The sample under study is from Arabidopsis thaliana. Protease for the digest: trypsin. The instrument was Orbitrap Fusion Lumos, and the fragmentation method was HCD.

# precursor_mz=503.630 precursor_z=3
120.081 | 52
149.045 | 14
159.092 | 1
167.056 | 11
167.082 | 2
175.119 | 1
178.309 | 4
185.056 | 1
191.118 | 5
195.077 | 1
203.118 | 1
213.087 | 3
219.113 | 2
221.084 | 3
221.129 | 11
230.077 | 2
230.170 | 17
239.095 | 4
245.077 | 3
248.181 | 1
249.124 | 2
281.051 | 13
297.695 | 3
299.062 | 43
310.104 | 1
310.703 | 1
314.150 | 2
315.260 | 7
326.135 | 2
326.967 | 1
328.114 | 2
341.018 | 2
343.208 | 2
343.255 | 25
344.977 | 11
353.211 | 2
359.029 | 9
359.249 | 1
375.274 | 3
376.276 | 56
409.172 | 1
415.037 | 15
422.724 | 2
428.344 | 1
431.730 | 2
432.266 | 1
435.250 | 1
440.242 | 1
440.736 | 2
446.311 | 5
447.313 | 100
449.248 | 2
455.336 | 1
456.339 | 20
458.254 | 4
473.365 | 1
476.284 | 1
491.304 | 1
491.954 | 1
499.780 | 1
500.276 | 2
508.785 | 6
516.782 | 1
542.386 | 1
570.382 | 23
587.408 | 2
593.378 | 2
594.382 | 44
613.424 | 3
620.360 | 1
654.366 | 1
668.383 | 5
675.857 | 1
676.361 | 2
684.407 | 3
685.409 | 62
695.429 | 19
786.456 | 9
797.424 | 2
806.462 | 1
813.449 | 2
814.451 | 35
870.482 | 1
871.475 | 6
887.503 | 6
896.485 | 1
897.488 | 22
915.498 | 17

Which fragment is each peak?
120.081 is F immonium; 191.118 is int(FA-CO); 219.113 is int(FA); 221.129 is int(TF-CO); 230.077 is int(ND); 230.170 is whole tag; 245.077 is int(DE); 249.124 is int(TF); 297.695 is y3^2+; 315.260 is a1; 343.255 is b1; 359.249 is y1-NH3; 376.276 is y1; 428.344 is a2; 447.313 is y2; 456.339 is b2; 542.386 is a3; 570.382 is b3; 594.382 is y3; 668.383 is b4-NH3; 685.409 is b4; 695.429 is y4; 786.456 is a5; 797.424 is b5-NH3; 806.462 is y5-H2O; 814.451 is b5; 887.503 is a6; 897.488 is b6-H2O; 915.498 is b6

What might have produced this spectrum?
[TMT6plex]-ILNDETFAK[TMT6plex]
Posterior probability: 0.99
Competing matches: n/a